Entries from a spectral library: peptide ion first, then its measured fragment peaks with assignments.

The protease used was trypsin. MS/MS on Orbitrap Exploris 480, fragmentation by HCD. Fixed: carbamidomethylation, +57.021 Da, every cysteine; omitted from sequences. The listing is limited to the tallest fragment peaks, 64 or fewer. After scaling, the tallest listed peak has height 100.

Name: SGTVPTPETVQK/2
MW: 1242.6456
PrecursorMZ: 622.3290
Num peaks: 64
110.071 6
120.081 9
129.102 24 y_1-H2O
130.086 6 y_1-NH3
136.075 8
147.112 12 y_1
171.112 5
173.128 4
175.119 12
189.086 4
199.107 9
200.102 4
201.123 6
203.119 6
204.136 6
219.148 5
228.097 36 b_3-H2O
229.119 11
246.108 35 b_3
267.116 17
269.113 8
274.187 7
295.111 10
297.109 6
299.171 20
317.181 7 a_4
327.166 22 b_4-H2O
330.181 5
345.177 4 b_4
394.179 9
396.178 7
416.195 9
450.245 13 y_8++
589.294 4
589.794 11
604.318 4
605.292 5
607.308 6
612.789 5
613.289 9
613.807 6
618.282 4
625.318 5 internal-PTPETV
689.325 6
690.320 7
701.382 32 y_6
753.380 4
792.377 5
802.435 6 y_7
803.425 6
812.406 4
831.382 36
847.389 20
848.393 29
849.394 33
881.471 7 y_8-H2O
899.482 100 y_8
946.444 12
947.460 13
948.462 19
1017.447 7
1095.531 5
1105.515 5
1132.472 7
Confidence: confident

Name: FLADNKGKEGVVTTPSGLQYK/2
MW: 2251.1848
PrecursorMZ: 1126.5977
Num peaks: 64
125.179 31
125.223 5
125.236 49
125.291 26
129.102 12 y_1-H2O
226.118 5
233.164 11 a_2
243.145 6 internal-NK
261.158 13 b_2
310.175 14 y_2
420.225 8 y_3-H2O
421.207 9 y_3-NH3
438.234 20 y_3
447.222 9 b_4
483.255 10 internal-PSGLQ
551.318 6 y_4
561.264 8 b_5
608.338 10 y_5
672.335 7 b_6-NH3
689.360 17 b_6
695.368 6 y_6
722.345 5
746.383 11 b_7
792.423 100 y_7
846.469 10 y_16++
874.476 18 b_8
893.470 30 y_8
903.489 39 y_17++
961.001 13 y_18++
963.504 5 b_19-NH3++
972.014 17 b_19++
980.451 6
985.508 9 b_9-H2O
994.518 42 y_9
996.521 22 y_19++
1003.516 21 b_9
1045.525 5
1053.554 18 b_20++
1054.528 10
1060.544 6 b_10
1061.549 6 b_10 13C
1062.558 34
1063.033 9
1093.586 36 y_10
1104.598 9
1105.086 14
1108.587 9
1109.545 26
1117.606 34
1118.093 90 prec-NH3++
1128.575 12
1159.607 27 b_11
1192.661 6 y_11
1249.674 31 y_12
1258.675 27 b_12
1359.724 16 b_13
1378.718 25 y_13
1442.768 10 b_14-H2O
1443.762 12 b_14-H2O 13C
1460.773 36 b_14
1506.814 9 y_14
1563.836 38 y_15
1814.972 9 b_18
1815.949 9
Confidence: confident

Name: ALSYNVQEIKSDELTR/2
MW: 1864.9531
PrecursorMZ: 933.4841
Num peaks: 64
103.722 31
103.777 23
136.075 13 imm(Y)
157.133 21 a_2
175.119 14 y_1
185.128 21 b_2
223.107 7 internal-SY-CO
251.102 5 internal-SY
254.150 11 b_3-H2O
272.160 25 b_3
276.166 7 y_2
278.113 5 internal-YN
365.144 13 internal-SYN
389.248 8 y_3
407.229 5
417.212 11 b_4-H2O
464.211 8 internal-SYNV
517.241 6
518.295 28 y_4
532.239 9 b_5-NH3
535.249 6
549.264 14 b_5
603.312 8
609.818 8 y_10++
620.337 7 a_6
630.326 7 b_6-H2O
631.307 10 b_6-NH3
633.318 11 y_5
648.335 21 b_6
659.353 14 y_11++
707.861 6 y_12-NH3++
716.375 32 y_12++
720.351 57 y_6
776.390 7 b_7
797.906 39 y_13++
832.417 5 y_14-H2O++
832.909 9 y_14-NH3++
841.421 84 y_14++
848.445 60 y_7
887.430 5 b_8-H2O
888.413 8 b_8-NH3
897.966 12 y_15++
903.451 6
905.436 14 b_8
915.472 6
915.967 8
916.458 9
924.479 28 prec-H2O++
924.972 53 prec-NH3++
961.529 45 y_8
1001.494 5 b_9-NH3
1018.516 8 b_9
1090.572 54 y_9
1200.627 7 y_10-H2O
1201.607 18 y_10-NH3
1218.630 100 y_10
1233.653 5 b_11
1317.700 37 y_11
1348.671 12 b_12
1414.720 8 y_12-NH3
1431.743 36 y_12
1594.808 8 y_13
1681.845 12 y_14
1682.828 8
Confidence: confident